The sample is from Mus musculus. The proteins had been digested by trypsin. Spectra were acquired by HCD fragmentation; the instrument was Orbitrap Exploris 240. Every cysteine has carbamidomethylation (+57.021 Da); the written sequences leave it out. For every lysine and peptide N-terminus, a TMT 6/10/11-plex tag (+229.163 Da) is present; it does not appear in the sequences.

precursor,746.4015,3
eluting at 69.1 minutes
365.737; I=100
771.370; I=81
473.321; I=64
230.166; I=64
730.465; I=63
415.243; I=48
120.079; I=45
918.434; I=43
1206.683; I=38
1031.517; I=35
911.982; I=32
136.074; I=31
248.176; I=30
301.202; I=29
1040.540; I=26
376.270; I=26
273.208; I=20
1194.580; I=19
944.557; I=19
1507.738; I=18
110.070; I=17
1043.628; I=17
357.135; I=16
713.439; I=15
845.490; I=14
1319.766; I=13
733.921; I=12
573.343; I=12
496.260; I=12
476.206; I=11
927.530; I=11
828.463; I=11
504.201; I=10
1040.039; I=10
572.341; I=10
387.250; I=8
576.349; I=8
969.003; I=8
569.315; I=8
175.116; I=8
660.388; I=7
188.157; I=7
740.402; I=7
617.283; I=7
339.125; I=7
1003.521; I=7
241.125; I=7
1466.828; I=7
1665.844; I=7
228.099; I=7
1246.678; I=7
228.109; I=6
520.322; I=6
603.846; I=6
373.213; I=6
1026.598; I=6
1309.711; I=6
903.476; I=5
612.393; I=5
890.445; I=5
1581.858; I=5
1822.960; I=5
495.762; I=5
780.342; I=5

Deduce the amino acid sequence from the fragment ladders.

From precursor m/z 746.4015 and charge 3+, the neutral mass comes to 2236.183 Da.

y series, reading in from the C-terminus, initial value water plus a proton (19.018):
y1 376.270: +357.252 = K(+229.16)
y2 473.321: +97.051 = P
y4 730.465: +257.144 = a gap, perhaps R + T
y5 845.490: +115.025 = D
y6 944.557: +99.067 = V
y7 1043.628: +99.071 = V
y8 1206.683: +163.055 = Y
y9 1319.766: +113.083 = L/I
y10 1466.828: +147.062 = F
y11 1581.858: +115.030 = D
y? 1822.960: +241.102 = a stretch of undetermined residues
The whole peptide (MH+) lies 414.23 above the last y ion, matching a gap, perhaps A + N, or G + Q, after taking off the terminal +229.16

For the b series, read from the N-terminus and start from a proton (1.007):
b1 301.202: +300.195 = A with the terminal +229.16
b2 415.243: +114.041 = N
b4 569.315: +154.072 = a gap, perhaps G + P
b6 771.370: +202.055 = a gap, perhaps D + S
b7 918.434: +147.064 = F
b8 1031.517: +113.083 = L/I
b9 1194.580: +163.063 = Y
b? 1507.738: +313.158 = a stretch of undetermined residues

Between the cleavages of b 569.315 and y 1581.858, by the precursor mass: 87.02 = S

Reading, N- to C-terminus: AN{154.072}SDFLYVVD{257.144}PK (unresolved stretches are given as masses). L stands for leucine or isoleucine, which have the same mass.

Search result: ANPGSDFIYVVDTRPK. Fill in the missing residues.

154.072 Da is PG, whose residues add up to 154.074.
257.144 Da is TR, whose residues add up to 257.149.
Calculated mass 2236.226 Da; observed 2236.183 Da.

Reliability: probable
Peak annotations: 120.079 imm F, 136.074 imm Y, 230.166 intact tag, 273.208 a1, 301.202 b1, 357.135 internal-PGSD, 365.737 y4²⁺, 376.270 y1, 387.250 a2, 415.243 b2, 473.321 y2, 504.201 internal-PGSDF, 569.315 b4, 603.846 y8²⁺, 612.393 y3-NH3, 617.283 internal-PGSDFI, 660.388 y9²⁺, 713.439 y4-NH3, 730.465 y4, 733.921 y10²⁺, 740.402 p-H2O³⁺, 771.370 b6, 828.463 y5-NH3, 845.490 y5, 890.445 a7, 903.476 y14-NH3²⁺, 911.982 y14²⁺, 918.434 b7, 927.530 y6-NH3, 944.557 y6, 969.003 y15²⁺, 1003.521 a8, 1026.598 y7-NH3, 1031.517 b8, 1043.628 y7, 1194.580 b9, 1206.683 y8, 1319.766 y9, 1466.828 y10, 1507.738 b12, 1581.858 y11, 1822.960 y14